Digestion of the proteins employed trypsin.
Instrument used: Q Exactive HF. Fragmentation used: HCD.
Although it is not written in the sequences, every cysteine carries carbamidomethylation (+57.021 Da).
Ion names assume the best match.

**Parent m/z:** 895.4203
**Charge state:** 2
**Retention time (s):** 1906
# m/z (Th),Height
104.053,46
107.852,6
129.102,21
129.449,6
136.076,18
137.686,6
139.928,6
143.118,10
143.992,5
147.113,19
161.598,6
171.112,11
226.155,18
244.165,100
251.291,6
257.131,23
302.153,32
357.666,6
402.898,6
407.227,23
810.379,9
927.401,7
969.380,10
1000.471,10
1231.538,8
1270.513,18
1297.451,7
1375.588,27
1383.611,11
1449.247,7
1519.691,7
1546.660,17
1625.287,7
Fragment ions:
147.113: y1
244.165: y2
407.227: y3
1000.471: y8
1231.538: y10
1375.588: y12
810.379: y14^2
171.112: b2
302.153: b3
927.401: b9
1270.513: b12
1383.611: b13
1546.660: b14
129.102: y1-H2O
226.155: y2-H2O
143.118: a2
104.053: immonium M
136.076: immonium Y
Putative peptide: GLMLGSCAHNNDIYPK
Confidence in the match: 99%
PTMs: only the fixed ones | Elemental formula: C76H120N22O24S2 | Precursor error: -1.5 ppm | Share of listed intensity explained: 78% | Bond coverage: 10 of 15 | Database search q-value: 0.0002 | Residues whose order the peaks leave open: G1-L2, G5-S6, C7-A8, N10-D12